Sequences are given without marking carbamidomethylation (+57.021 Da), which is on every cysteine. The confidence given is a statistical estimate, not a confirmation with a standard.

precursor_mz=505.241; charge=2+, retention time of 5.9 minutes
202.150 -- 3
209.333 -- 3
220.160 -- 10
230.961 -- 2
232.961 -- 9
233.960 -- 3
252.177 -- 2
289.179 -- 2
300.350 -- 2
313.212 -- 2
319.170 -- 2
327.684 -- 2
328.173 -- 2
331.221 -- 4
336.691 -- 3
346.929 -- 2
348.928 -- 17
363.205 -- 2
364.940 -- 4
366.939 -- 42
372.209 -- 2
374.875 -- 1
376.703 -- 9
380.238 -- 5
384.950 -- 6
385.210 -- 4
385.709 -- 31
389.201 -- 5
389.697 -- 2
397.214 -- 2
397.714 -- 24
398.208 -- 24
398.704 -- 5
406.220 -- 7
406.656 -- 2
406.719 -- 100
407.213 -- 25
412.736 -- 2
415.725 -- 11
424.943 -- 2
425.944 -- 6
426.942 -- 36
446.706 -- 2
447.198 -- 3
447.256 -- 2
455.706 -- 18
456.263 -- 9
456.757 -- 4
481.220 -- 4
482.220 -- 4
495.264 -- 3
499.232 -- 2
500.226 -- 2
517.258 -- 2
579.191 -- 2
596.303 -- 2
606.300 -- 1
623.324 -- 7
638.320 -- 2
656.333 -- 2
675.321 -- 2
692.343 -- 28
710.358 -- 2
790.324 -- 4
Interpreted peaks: y2 = 252.177 | y3 = 380.238 | y4 = 495.264 | y5 = 623.324 | y6 = 790.324 | b2 = 220.160 | y5-17 = 606.300 | y6-98 = 692.343 | y7-98^2 = 412.736 | b2-18 = 202.150 | b3-98 = 289.179
Proposed peptide: SK[Label:2H(4)]S[Phospho]QDQAR[Label:13C(6)]
Est. probability: 90%
Not ruled out: none in contention
PTMs: a SILAC label on K2, phosphorylation on S3 and a heavy SILAC label on R8
Molecular formula: C29[13C]6H59[2H]4N14O18P
Share of listed intensity explained: 12%
Backbone bonds with an ion: 5 of 7
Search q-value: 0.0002
Source protein: Serine/threonine-protein kinase PRP4 homolog (PRP4K, Q13523)
Location: 230-237
Taxon: Homo sapiens
Order not fixed by the main ion series: S1-K2, A7-R8

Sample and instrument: The biological material was derived from Homo sapiens. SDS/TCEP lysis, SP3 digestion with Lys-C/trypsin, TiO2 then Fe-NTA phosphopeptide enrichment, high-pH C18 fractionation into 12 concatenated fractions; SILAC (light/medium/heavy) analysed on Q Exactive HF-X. Sample conditions: strain: Jurkat (CD22BBz CAR clone) co-incubated with NALM6; material: cells; time: 15 min co-incubation; extract: phosphopeptides (TiO2 and Fe-NTA enrichment); fraction: high pH fraction 11. The sample was digested using trypsin. These are HCD spectra acquired on Q Exactive HF-X.